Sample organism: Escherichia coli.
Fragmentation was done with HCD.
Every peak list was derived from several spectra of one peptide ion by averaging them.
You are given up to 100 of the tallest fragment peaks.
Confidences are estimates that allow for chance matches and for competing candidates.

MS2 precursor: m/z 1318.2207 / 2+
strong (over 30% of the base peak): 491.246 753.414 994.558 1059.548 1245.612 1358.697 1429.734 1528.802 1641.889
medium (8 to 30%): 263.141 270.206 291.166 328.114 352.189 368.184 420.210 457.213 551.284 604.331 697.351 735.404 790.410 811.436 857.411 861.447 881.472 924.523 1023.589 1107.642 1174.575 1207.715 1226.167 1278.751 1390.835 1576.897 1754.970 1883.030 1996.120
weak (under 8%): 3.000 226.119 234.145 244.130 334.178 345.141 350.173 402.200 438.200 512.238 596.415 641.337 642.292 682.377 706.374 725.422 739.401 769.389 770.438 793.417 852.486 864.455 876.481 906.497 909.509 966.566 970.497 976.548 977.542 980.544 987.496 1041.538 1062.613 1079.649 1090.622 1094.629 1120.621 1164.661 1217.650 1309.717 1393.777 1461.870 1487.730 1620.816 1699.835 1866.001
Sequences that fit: {"ALPDDKLQLIVAIADPTAWIAEGSK": 0.99}
Calculated monoisotopic mass: 2634.4269 Da
Intensity explained: 71%
Backbone bonds with an ion: 19 of 24
Taxon: Escherichia coli
Peaks accounted for:
- 234.15: y2+
- 244.13: internal DK
- 291.17: y3+
- 328.11: internal PDD
- 345.14: internal AEGS
- 402.20: y4-H2O+
- 420.21: y4+
- 491.25: y5+
- 512.24: b5+
- 604.33: y6+
- 697.35: internal PDDKLQ
- 725.42: a7+
- 735.40: b7-H2O+
- 753.41: b7+
- 790.41: y7+
- 861.45: y8+
- 864.46: b8-NH3+
- 881.47: b8+
- 966.57: a9+
- 976.55: b9-H2O+
- 994.56: b9+
- 1041.54: y10-H2O+
- 1059.55: y10+
- 1062.61: y20++
- 1079.65: a10+
- 1090.62: b10-NH3+
- 1107.64: b10+
- 1174.58: y11+
- 1217.65: y23-NH3++
- 1226.17: y23++
- 1245.61: y12+
- 1309.72: p-NH3++
- 1358.70: y13+
- 1390.84: b13+
- 1429.73: y14+
- 1461.87: b14+
- 1528.80: y15+
- 1576.90: b15+
- 1641.89: y16+
- 1754.97: y17+
- 1866.00: y18-NH3+
- 1883.03: y18+
- 1996.12: y19+